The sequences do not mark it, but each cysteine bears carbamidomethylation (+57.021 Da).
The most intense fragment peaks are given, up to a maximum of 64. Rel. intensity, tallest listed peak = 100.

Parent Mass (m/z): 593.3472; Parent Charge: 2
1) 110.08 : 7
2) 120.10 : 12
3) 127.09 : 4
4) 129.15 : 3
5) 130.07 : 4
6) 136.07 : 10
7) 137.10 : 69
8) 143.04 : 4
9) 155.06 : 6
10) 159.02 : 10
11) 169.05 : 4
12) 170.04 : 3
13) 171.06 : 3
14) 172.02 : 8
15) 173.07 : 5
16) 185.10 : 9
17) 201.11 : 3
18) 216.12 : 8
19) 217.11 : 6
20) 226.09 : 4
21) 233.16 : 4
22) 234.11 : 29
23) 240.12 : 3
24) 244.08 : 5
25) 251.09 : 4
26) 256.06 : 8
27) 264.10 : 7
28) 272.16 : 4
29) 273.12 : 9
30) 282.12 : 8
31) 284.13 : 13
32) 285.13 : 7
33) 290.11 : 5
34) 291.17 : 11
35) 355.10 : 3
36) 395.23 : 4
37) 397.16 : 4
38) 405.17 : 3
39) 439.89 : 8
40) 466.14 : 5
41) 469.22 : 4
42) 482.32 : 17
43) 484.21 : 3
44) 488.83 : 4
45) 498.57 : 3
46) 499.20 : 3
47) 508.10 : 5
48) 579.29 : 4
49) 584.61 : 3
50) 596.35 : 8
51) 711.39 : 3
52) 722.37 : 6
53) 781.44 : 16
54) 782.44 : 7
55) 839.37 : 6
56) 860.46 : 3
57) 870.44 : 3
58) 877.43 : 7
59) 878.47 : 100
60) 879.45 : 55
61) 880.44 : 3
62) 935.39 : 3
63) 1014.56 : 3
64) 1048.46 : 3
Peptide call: GNK[+8.0142]PWISLPR[+10.0083]
P(correct): 0.99
Could also be: none
Molecular formula: C42[13C]12H86N10[15N]6O13
Calculated mass: 1184.6785 Da
Mass error: +1.1 ppm
Backbone bonds with an ion: 7 of 9
Residues whose order the peaks leave open: G1-N2, W5-I6
Annotation: 155.06 (b2-NH3), 159.02 (W immonium), 172.02 (b2), 185.10 (y1), 264.10 (y2-H2O), 282.12 (y2), 290.11 (b3-H2O), 291.17 (b3-NH3), 395.23 (y3), 405.17 (b4), 439.89 (y7²⁺), 482.32 (y4), 781.44 (y6), 782.44 (y6 iso1), 860.46 (y7-H2O), 878.47 (y7), 879.45 (y7 iso1), 1014.56 (y8)

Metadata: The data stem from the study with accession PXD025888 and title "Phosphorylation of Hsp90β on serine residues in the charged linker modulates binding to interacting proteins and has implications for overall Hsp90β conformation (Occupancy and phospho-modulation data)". Sample source (organism): Homo sapiens. Instrument for these spectra: Orbitrap Fusion. Expect fragment mass errors of up to 0.5 m/z.